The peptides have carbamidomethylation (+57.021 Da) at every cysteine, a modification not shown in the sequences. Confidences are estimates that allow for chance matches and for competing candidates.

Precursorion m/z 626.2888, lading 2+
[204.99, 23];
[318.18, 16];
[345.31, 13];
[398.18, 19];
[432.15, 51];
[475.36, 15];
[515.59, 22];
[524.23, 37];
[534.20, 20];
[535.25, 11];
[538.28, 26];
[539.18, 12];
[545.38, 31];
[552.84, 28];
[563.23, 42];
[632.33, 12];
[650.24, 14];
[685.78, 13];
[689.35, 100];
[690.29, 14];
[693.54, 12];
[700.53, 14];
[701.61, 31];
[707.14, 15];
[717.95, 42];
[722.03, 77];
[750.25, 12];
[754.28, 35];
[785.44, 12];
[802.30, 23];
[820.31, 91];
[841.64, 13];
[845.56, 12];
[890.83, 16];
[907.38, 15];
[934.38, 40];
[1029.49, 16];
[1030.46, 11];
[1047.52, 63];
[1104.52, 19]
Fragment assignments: y2 (204.99), y3 (318.18), y4 or b4 (432.15), y5 (545.38), b5 (563.23), b6 (650.24), y7 (689.35), y7 isotope (690.29), b7 (707.14), b8-H2O or y8-H2O (802.30), y8 (820.31), y9 (907.38), b9 (934.38), b10-H2O (1029.49), b10 (1047.52), b11 (1104.52)
Match: ICASMSGLNIGE (prob. 0.99)
Molecular formula: C50H86N14O19S2
Calculated monoisotopic mass: 1250.5635 Da
Precursor mass error: -0.4 ppm
Intensity explained: 53%
Bond coverage: 8 of 11
Protein match: Phenylalanine--tRNA ligase alpha subunit (frs2, O42870)
Position in protein: 85-96
Taxon: Schizosaccharomyces pombe
Precursor neutral mass: 1250.563 Da

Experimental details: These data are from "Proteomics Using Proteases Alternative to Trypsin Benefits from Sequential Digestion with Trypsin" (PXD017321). Derived from Schizosaccharomyces pombe OY26. Data were collected with CID fragmentation on LTQ Orbitrap Elite. Fragment tolerance: 0.5 m/z.